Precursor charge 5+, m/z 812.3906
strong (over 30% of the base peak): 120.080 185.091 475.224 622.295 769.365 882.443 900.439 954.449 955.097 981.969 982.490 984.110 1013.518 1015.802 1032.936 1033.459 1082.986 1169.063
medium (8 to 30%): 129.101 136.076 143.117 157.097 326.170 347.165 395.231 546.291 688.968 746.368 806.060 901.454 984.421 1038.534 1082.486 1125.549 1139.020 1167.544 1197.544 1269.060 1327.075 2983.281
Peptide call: LLQDEFPGIPSPLDAAVEC(+57.02)HRGEC(+57.02)QAEGVLFFQGDR
Assignment confidence: high
Not ruled out: n/a
Chemical formula: C177H269N49O57S2; Theoretical neutral mass: 4056.9098 Da; Mass error: +1.7 ppm; Observed mass: 4056.917 Da; Order not shown by the fragments: L1-F6, P7-G8, P10-S11, P12-A16, V17-E27, G28-V29, G34-R36
Labelled peaks: 120.080 Imm-F, 129.101 GV-CO internal, 157.097 GV internal, 185.091 PS internal, 326.170 PLD internal, 347.165 y3, 475.224 y4, 622.295 y5, 746.368 b6, 769.365 y6, 882.443 y7, 900.439 b8, 954.449 y25³⁺, 1013.518 b9, 1015.802 y27³⁺, 1038.534 y9, 1139.020 y19-H2O²⁺, 1197.544 y20²⁺

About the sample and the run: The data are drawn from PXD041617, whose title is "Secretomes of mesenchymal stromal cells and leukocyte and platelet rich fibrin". Organism: Homo sapiens. Recorded for this sample: material: L-PRF conditioned medium; extract: conditioned medium, 3 kDa ultrafiltration. Digestion of the proteins employed trypsin. Instrument: LTQ Orbitrap Elite; fragmentation: HCD.